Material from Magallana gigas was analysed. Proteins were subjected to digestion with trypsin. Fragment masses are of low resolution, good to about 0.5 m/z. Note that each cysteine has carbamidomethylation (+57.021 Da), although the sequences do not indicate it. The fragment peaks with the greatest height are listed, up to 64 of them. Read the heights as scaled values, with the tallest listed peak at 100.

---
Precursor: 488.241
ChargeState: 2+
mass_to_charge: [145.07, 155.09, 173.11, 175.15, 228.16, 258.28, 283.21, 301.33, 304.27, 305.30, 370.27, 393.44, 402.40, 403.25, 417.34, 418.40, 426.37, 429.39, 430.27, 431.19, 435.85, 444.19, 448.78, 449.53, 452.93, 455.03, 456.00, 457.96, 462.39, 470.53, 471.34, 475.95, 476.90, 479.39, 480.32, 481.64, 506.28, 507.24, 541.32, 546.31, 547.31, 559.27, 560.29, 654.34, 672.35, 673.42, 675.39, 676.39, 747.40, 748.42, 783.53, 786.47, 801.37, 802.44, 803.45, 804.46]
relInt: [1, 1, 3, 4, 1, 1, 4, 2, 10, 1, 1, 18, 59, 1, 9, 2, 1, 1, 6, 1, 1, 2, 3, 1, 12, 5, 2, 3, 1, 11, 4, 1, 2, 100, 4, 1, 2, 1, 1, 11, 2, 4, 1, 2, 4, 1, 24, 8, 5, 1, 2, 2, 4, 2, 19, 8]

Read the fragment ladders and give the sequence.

The precursor has m/z 488.241 and charge 2+, which gives a neutral mass of 974.467 Da.

y ladder as read from the C-terminus, with water plus a proton (19.018) as the base:
y1 175.15: +156.13 = R
y2 304.27: +129.12 = E
y3 417.34: +113.07 = L/I
y4 546.31: +128.97 = E
y5 675.39: +129.08 = E
y6 803.45: +128.06 = K/Q
The whole peptide (MH+) lies 172.02 above the last y ion, matching possibly A + T, or D + G (order not shown)

The b series is read from the N-terminus and starts from a proton (1.007):
b2 173.11: +172.10 = possibly A + T, or D + G (order not shown)
b4 430.27: +257.16 = possibly A + W, or C(+57.02) + P, or E + K/Q, or R + T (order not shown)
b5 559.27: +129.00 = E
b6 672.35: +113.08 = L/I
b7 801.37: +129.02 = E
From the last b ion to the whole peptide (MH+ - H2O): 156.09 = R

Partial sequence: <gap 172.10>(K/Q)EELER. L stands for leucine or isoleucine, which have the same mass.

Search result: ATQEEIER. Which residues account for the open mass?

The gap of 172.10 is AT, calculated 172.085.
Calculated mass 974.467 Da; observed 974.467 Da.

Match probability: 0.99
Explained peaks:
173.11	b2
175.15	y1
283.21	b3-H2O
304.27	y2
393.44	y6-H2O++
402.40	y6++
417.34	y3
418.40	y3 isotope
430.27	b4
431.19	b4 isotope
452.93	y7++
479.39	precursor-H2O++
546.31	y4
547.31	y4 isotope
559.27	b5
560.29	b5 isotope
672.35	b6
673.42	b6 isotope
675.39	y5
676.39	y5 isotope
786.47	y6-NH3
801.37	b7
802.44	b7 isotope
803.45	y6
804.46	y6 isotope